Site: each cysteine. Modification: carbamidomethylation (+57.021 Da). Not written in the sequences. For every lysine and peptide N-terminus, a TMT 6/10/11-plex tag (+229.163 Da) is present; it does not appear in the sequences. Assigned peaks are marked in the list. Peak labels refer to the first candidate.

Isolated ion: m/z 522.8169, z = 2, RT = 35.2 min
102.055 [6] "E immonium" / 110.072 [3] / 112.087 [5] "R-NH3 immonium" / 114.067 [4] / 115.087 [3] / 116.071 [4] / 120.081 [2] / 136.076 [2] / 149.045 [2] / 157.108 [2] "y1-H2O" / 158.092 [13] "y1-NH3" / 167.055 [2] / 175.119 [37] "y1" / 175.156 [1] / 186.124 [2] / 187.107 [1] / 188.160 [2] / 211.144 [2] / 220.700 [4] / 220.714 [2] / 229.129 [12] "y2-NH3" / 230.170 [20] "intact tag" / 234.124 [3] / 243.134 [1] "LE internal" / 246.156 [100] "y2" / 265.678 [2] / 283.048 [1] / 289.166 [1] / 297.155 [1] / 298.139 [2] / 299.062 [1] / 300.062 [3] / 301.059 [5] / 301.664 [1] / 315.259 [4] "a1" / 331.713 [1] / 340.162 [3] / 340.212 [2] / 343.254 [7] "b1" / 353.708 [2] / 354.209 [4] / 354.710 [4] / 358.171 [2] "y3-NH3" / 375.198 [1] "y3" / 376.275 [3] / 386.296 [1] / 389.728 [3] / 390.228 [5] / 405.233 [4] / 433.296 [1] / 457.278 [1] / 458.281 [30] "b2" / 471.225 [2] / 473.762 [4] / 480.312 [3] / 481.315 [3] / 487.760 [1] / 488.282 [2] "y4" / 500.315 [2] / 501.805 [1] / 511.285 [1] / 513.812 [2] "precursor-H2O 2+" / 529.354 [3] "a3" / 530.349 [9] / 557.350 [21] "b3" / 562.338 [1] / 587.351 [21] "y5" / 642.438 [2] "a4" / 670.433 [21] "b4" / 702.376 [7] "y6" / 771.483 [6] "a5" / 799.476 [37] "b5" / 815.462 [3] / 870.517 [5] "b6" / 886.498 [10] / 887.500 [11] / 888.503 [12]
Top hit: LDVLEAR, firm
PTMs: only the fixed ones
Chemical formula: C43[13C]4H82N11[15N]O14
Error: +1.4 ppm
Intensity explained: 71%
Backbone bonds with an ion: 6 of 6
From protein: Asparagine--tRNA ligase (asnS, A0A6P1ZBL7)
Neutral mass: 1043.619 Da
Order taken from the database: none

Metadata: Biological source: Oceanidesulfovibrio marinus. Sample conditions: run type: fraction series; strain: CS1; material: cells. The proteins were cleaved with trypsin. Acquisition details: instrument Q Exactive Plus, fragmentation HCD.